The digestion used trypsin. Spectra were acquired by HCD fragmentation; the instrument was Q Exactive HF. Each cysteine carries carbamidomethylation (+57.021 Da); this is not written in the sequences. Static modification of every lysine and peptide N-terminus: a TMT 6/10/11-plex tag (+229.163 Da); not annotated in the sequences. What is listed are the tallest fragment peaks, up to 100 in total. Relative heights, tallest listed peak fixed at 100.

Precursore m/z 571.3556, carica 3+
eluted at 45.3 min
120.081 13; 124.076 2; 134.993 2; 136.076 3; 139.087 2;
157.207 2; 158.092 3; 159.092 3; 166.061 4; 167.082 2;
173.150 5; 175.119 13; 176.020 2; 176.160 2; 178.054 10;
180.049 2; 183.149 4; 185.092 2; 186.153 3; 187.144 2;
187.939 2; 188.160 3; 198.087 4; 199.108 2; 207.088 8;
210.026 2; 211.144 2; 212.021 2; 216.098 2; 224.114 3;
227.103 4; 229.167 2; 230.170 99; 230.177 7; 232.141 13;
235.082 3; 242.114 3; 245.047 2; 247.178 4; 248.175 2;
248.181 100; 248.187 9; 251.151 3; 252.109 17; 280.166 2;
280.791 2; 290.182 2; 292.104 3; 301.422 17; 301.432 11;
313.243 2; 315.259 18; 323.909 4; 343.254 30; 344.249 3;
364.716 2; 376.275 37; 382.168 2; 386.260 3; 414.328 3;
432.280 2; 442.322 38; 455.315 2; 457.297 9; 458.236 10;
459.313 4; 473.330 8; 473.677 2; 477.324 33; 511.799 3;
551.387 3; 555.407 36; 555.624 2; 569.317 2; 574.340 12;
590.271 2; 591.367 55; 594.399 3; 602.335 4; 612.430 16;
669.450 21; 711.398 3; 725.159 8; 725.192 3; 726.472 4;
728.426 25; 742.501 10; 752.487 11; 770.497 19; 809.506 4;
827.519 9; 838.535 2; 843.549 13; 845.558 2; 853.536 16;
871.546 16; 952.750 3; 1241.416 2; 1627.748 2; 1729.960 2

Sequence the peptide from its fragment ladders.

A precursor at m/z 571.3556 with charge 3+ means a neutral mass of 1711.045 Da.

Reading the y ions from the C-terminus, with water plus a proton (19.018) as the start:
y1 376.275: +357.257 = K(+229.16)
y2 477.324: +101.049 = T
y3 591.367: +114.043 = N
y4 728.426: +137.059 = H
Interval from the last y ion to the full peptide (MH+): 983.63 = a stretch of undetermined residues

Here is the b series, read from the N-terminus and starting from a proton (1.007):
b1 343.254: +342.247 = L/I with the terminal +229.16
b2 442.322: +99.068 = V
b3 555.407: +113.085 = L/I
b4 612.430: +57.023 = G
b5 669.450: +57.020 = G
b6 770.497: +101.047 = T
b7 871.546: +101.049 = T

b 871.546 plus y 728.426 differs from the neutral mass plus two protons by 113.09 = L/I

Answer: the peptide is IVLGGTTIHNTK, with calculated mass 1711.040 Da. The masses do not tell L from I, so that choice is not read from the ladders.

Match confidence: 99%
What each peak is: 198.087 int(NT-H2O) | 216.098 int(NT) | 224.114 int(HN-CO) | 230.170 whole tag | 251.151 int(IH) | 252.109 int(HN) | 315.259 a1+ | 343.254 b1+ | 364.716 y4++ | 376.275 y1+ | 414.328 a2+ | 442.322 b2+ | 459.313 y2-H2O+ | 477.324 y2+ | 555.407 b3+ | 574.340 y3-NH3+ | 591.367 y3+ | 612.430 b4+ | 669.450 b5+ | 711.398 y4-NH3+ | 728.426 y4+ | 742.501 a6+ | 752.487 b6-H2O+ | 770.497 b6+ | 843.549 a7+ | 853.536 b7-H2O+ | 871.546 b7+